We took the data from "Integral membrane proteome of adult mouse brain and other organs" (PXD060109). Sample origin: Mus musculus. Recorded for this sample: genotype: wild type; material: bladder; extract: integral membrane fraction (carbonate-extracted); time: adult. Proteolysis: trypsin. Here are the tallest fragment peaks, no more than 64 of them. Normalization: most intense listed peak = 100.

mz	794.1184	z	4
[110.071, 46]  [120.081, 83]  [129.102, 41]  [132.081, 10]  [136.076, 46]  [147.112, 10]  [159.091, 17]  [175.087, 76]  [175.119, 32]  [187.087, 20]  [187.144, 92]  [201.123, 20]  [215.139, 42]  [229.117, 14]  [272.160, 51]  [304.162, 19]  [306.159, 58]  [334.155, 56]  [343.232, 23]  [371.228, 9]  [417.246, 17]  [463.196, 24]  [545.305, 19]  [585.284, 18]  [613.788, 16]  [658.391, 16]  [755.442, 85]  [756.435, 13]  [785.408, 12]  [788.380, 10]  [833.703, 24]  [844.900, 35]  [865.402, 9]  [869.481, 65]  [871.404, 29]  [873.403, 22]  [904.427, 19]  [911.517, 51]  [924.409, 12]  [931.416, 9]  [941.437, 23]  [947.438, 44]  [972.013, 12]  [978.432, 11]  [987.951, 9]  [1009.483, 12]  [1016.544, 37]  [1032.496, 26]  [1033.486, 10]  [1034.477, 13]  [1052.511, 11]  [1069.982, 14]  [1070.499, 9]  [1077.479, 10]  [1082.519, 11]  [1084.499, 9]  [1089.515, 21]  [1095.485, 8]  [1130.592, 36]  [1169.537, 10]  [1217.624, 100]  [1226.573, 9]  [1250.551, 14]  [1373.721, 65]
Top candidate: FWEVISDEHGIDPTGTYHGD[+57.0215]SDLQLER
Probability: 0.25
Close rivals: FWEVISDEHGIDPTGTYHGDSD[+57.0215]LQLER - 0.25; FWEVISDEHGIDPTGTYH[+57.0215]GDSDLQLER - 0.05; FWEVISDEH[+57.0215]GIDPTGTYHGDSDLQLER - 0.05
Positional isomers that this scan does not fully resolve.
Observed mass: 3172.444 Da
Fragment matches for the leading candidate:
175.119  y(1)
304.162  y(2)
417.246  y(3)
545.305  y(4)
658.391  y(5)
1032.496  y(8)
1089.515  y(9)
1226.573  y(10)
613.788  y(10)^2+
873.403  y(15)^2+
1084.499  y(19)^2+
833.703  y(22)^3+
871.404  y(23)^3+
904.427  y(24)^3+
947.438  y(25)^3+
334.155  b(2)
463.196  b(3)
306.159  a(2)
110.071  imm. H
120.081  imm. F
136.076  imm. Y
159.091  imm. W